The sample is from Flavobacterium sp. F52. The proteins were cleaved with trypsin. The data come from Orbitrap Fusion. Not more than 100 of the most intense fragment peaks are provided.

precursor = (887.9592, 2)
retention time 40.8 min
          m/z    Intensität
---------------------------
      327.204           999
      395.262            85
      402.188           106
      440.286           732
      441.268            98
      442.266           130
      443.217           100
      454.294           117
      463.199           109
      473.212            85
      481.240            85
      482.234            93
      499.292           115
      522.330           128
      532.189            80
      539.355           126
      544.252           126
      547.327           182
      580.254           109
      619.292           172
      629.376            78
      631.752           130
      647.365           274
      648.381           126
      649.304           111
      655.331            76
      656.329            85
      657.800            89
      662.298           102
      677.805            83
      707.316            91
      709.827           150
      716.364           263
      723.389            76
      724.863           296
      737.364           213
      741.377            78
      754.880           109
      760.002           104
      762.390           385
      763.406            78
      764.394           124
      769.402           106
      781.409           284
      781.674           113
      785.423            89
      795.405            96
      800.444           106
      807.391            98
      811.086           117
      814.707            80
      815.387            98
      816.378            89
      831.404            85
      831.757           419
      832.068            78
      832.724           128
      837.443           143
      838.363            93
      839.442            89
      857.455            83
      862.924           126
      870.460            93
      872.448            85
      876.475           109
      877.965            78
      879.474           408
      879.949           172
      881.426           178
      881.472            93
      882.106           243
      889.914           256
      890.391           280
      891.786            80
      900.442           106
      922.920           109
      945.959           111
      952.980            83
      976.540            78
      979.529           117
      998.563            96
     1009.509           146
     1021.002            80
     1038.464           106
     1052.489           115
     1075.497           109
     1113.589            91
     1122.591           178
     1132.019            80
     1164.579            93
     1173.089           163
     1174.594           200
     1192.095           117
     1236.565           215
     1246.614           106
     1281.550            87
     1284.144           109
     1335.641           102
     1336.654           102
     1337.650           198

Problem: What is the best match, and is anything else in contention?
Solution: NVILVDDMIDTGGTLAK
Confidence in the match: secure, 99%

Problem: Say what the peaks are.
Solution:
b(3): 327.204
b(4): 440.286
internal ILVD: 441.268
b(5)-NH3: 522.330
b(5): 539.355
y(7): 647.365
y(14)-NH3++: 716.364
y(14)++: 724.863
y(8): 762.390
b(7): 769.402
y(15)++: 781.409
y(9)-H2O: 857.455
a(8): 872.448
b(8): 900.442
y(12): 1236.565
y(13): 1335.641
y(13) isotope: 1336.654

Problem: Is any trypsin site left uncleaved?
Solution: Zero.

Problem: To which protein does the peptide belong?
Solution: ribose-phosphate diphosphokinase (EJB19_10955, A0AA94F0L5, Flavobacterium columnare), residues 216 to 232 (shared; other genes: 2).